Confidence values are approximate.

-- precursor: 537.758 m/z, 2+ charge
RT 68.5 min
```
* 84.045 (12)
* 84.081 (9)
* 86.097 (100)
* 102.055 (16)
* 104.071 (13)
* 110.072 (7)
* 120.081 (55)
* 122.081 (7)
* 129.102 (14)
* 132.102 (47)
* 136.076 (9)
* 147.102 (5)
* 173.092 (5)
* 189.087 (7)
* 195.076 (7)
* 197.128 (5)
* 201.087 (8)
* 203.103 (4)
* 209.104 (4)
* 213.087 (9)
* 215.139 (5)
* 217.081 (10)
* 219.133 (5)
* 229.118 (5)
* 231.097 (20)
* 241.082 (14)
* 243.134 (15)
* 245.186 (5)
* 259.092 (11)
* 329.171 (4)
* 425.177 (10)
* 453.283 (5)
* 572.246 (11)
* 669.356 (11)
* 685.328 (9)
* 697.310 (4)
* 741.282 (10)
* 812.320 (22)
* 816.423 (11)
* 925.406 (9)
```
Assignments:
mz,ion
132.102,y1 +L
245.186,y2 +L
453.283,y4 +HA
669.356,y6 +SE
816.423,y7 +F
259.092,b2 +EE
241.082,b2-H2O
741.282,b6-H2O
812.320,b7-H2O
925.406,b8-H2O
102.055,a1
231.097,a2
189.087,SE-CO internal
209.104,HA internal
217.081,SE internal
425.177,SEHA internal
84.045,imm E-H2O
86.097,imm L/I
110.072,imm H
120.081,imm F
Sequences that fit:
- EEFSEHALL 99%
Modifications: none; Calculated monoisotopic mass: 1073.5029 Da; Explained intensity: 72%; Backbone bonds with an ion: 5 of 8; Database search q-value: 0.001; Source protein: Exosome complex exonuclease RRP44 (DIS3, Q9Y2L1); Position in protein: 680-688; Organism: Homo sapiens; Measured neutral mass: 1073.501 Da

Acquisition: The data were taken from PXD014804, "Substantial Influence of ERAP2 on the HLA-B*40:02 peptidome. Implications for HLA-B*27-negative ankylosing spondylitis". The sample analysed here came from Homo sapiens. Sample conditions: strain: HMy2.C1R transfected with HLA-B*40:02; material: B lymphoblastoid cells; extract: HLA class I-bound peptides (W6/32 immunoaffinity, acid elution). Undigested sample; no protease applied. Instrument and fragmentation method: Q Exactive, HCD.